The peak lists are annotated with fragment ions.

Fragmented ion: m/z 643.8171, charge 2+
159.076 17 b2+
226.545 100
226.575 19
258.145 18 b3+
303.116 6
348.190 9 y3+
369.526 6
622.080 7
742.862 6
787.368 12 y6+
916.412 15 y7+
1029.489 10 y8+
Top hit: TGVLEYFENSK (very strong, 99%)
Chemical formula: C58H87N13O20
Backbone bonds with an ion: 5 of 10
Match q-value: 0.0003
Protein match: Chitobiase/beta-hexosaminidase C-terminal domain-containing protein (SAMN02745226_00427, A0A1M7S0Q4)
Location: 178-188
Taxon: Fervidobacterium gondwanense
Measured neutral mass: 1285.620 Da
Order not shown by the fragments: T1-G2, Y6-E8, N9-K11

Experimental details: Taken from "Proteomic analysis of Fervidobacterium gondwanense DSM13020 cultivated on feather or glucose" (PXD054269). Source species: Fervidobacterium gondwanense DSM 13020. Sample conditions: strain: DSM 13020; genome: CP126501. Protein cleavage by trypsin. Instrument for these spectra: Orbitrap Exploris 480.